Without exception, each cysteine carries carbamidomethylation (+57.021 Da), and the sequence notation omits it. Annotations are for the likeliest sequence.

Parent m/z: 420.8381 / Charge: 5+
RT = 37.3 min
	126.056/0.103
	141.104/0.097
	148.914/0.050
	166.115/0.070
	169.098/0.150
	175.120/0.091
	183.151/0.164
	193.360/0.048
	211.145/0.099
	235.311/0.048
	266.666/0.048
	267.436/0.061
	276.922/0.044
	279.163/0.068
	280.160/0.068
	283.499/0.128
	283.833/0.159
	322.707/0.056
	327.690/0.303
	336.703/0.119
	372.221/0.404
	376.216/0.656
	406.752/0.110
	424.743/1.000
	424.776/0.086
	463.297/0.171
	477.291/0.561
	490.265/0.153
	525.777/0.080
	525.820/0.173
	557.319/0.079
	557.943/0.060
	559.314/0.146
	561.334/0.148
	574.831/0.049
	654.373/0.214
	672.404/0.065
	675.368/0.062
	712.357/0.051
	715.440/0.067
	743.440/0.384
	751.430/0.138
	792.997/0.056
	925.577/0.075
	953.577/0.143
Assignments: y1 +R at 175.120, y2^2 +R at 166.115, y4 +PE at 557.319, y4^2 at 279.163, y5 +P at 654.373, y5^2 at 327.690, y6 +P at 751.430, y6^2 at 376.216, y7^2 +P at 424.743, y7^3 at 283.499, y8^2 +M at 490.265, y9^2 +A at 525.777, b2 +AP at 169.098, b5 +RPH at 559.314, b5^2 at 280.160, b6 +L at 672.404, b6^2 at 336.703, b7 +A at 743.440, b7^2 at 372.221, b9 +PL at 953.577, b9^2 at 477.291, b10^2 +P at 525.820, b11^2 +A at 561.334, a2 at 141.104, a7 at 715.440, a9 at 925.577, internal PL-CO at 183.151, internal PL at 211.145
Top candidate: APRPHLAPLPAMPPPPERR (confidence 99%)
Calculated monoisotopic mass: 2099.1575 Da
Mass error: -1.6 ppm
Intensity explained: 82%
Backbone bonds with an ion: 13 of 18
Order not fixed by the main ion series: A1-P2, R3-H5, P8-L9, P16-E17

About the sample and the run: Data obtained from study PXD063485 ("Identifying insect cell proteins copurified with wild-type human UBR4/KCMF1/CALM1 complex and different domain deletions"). Sample source (organism): Trichoplusia ni. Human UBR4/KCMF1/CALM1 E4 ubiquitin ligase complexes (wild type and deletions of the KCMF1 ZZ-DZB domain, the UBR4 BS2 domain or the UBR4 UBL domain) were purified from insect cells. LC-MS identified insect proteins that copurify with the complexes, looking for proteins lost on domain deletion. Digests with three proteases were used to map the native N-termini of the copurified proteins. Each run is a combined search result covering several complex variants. The protease used was trypsin. The measurements used Orbitrap Exploris 480 as the mass spectrometer and HCD for fragmentation.